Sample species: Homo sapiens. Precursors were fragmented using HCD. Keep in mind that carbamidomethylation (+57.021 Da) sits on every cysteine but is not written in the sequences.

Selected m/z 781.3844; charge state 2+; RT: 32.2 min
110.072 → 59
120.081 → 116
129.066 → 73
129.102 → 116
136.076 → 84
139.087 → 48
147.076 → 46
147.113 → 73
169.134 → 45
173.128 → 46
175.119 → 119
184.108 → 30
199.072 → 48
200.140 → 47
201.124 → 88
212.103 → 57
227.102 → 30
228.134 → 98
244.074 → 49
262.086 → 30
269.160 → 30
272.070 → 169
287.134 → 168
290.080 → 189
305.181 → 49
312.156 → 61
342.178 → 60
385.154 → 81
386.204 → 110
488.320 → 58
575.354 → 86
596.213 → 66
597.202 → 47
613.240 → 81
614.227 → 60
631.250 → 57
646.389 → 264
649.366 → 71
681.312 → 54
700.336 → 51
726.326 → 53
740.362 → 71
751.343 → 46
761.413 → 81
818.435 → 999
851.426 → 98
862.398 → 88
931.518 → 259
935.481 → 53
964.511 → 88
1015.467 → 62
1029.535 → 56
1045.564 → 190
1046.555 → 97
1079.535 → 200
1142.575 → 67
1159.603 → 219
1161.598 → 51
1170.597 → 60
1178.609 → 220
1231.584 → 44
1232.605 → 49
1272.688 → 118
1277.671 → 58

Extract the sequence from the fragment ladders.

The precursor is at m/z 781.3844, its charge is 2+, and its neutral mass is 1560.754 Da.

Reading the y ions from the C-terminus, with water plus a proton (19.018) as the start:
y1 175.119: +156.101 = R
y? 488.320: +313.201 = residues left unassigned
y? 575.354: +87.034 = S
y? 646.389: +71.035 = A
y? 761.413: +115.024 = D
y? 818.435: +57.022 = G
y? 931.518: +113.083 = L/I
y? 1045.564: +114.046 = N
y? 1159.603: +114.039 = N
y? 1272.688: +113.085 = L/I
From the end of the y ladder to the whole peptide (MH+): 289.07 = a gap, perhaps C(+57.02) + E

The b series goes from the N-terminus, and its starting value is a proton (1.007):
b2 290.080: +289.073 = a gap, perhaps C(+57.02) + E
b? 631.250: +341.170 = residues left unassigned

That gives <289.073>LNNLGDAS<313.201>R; these steps do not settle the rest. Mass does not tell L from I, so L stands for either.

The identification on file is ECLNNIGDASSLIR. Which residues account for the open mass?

289.073 = EC(+57.02) (calculated 289.073)
313.201 = SLI (calculated 313.200)
Its calculated mass is 1560.757 Da, and the precursor gives 1560.754.

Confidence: almost certain
Fragment ions:
m/z 173.128: SL-CO internal
m/z 175.119: y1
m/z 200.140: LN-CO internal
m/z 201.124: SL internal
m/z 228.134: LN internal
m/z 262.086: a2
m/z 272.070: b2-H2O
m/z 290.080: b2
m/z 342.178: LNN internal
m/z 385.154: b3-H2O
m/z 488.320: y4
m/z 575.354: y5
m/z 613.240: b5-H2O
m/z 614.227: b5-NH3
m/z 631.250: b5
m/z 646.389: y6
m/z 726.326: b6-H2O
m/z 761.413: y7
m/z 818.435: y8
m/z 931.518: y9
m/z 1045.564: y10
m/z 1142.575: y11-NH3
m/z 1159.603: y11
m/z 1272.688: y12